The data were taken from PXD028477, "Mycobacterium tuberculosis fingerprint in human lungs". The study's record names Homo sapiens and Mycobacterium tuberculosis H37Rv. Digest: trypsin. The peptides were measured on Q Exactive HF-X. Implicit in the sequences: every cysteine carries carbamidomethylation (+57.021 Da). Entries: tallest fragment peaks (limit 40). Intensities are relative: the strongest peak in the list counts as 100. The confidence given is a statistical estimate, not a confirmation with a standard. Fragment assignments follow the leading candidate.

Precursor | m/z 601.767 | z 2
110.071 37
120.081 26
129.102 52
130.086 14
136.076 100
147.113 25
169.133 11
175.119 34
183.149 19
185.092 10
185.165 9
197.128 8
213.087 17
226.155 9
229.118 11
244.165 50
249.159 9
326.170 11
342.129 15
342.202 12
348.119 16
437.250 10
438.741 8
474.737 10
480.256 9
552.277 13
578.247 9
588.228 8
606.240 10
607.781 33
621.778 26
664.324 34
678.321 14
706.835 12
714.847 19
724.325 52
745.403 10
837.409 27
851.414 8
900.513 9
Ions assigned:
* 175.119 = y1
* 437.250 = y3
* 552.277 = y4
* 724.325 = y6
* 837.409 = y7
* 348.119 = b3-H2O
* 136.076 = Imm-Y
Interpretation: DSYLGDDYVR
ID confidence: 99%
Elemental formula: C52H75N13O20
Matched intensity: 31%
Backbone bonds with an ion: 5 of 9
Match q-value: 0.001
Protein: Serotransferrin (TF, Q29443)
Location: 673-682
Measured neutral mass: 1201.519 Da